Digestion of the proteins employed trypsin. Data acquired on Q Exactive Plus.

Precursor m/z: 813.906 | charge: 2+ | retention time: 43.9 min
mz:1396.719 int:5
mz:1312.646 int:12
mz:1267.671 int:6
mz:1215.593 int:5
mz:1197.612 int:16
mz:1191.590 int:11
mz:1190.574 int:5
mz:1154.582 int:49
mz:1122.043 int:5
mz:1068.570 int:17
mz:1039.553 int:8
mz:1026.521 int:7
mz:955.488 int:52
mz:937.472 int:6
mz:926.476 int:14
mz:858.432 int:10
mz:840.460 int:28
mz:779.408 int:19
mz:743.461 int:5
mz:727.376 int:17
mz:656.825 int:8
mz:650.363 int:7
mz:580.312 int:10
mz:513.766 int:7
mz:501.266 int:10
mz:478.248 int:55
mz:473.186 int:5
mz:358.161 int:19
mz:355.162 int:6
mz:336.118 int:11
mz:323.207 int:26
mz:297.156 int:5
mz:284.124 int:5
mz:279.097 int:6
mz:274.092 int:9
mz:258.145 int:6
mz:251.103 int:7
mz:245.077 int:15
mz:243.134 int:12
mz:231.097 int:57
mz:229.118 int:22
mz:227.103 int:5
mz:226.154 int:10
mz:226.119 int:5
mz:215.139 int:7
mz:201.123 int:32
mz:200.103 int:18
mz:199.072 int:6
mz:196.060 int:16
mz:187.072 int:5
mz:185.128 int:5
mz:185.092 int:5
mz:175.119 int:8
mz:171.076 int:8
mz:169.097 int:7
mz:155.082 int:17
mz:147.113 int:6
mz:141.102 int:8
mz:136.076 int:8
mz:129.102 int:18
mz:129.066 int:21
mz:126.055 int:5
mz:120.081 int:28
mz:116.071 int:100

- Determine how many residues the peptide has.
  Length: 15 residues.

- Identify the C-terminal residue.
  It is proline (P).

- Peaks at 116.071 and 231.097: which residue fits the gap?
  Observed difference: 115.026. Matching residue: aspartate (D). Residue mass: 115.027.

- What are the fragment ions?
  116.07 (y1) | 231.10 (y2) | 1154.58 (b11) | 120.08 (immonium F) | 323.21 (PPK internal) | 129.07 (b2) | 779.41 (b8) | 358.16 (DIE internal) | 200.10 (b3) | 727.38 (PPKQEF internal) | 926.48 (b9) | 1312.65 (y11-H2O) | 580.31 (PPKQE internal) | 1039.55 (b10) | 656.83 (y11-H2O++) | 650.36 (b7) | 1267.67 (b12) | 297.16 (b4) | 473.19 (DIED internal) | 1215.59 (y10-H2O) | 1396.72 (b13)

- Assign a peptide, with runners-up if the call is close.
  GAAPPKQEFLDIEDP - 99%

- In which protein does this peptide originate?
  Metalloproteinase inhibitor 2 (TIMP2, Q9TTY1), residues 206 to 220 (not unique: other genes encoding it, 2).

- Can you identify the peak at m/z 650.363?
  The peak at m/z 650.363 is b7: the first 7 residues (GAAPPKQ), charge 1+.

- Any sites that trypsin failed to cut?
  Missed after K6; count 1.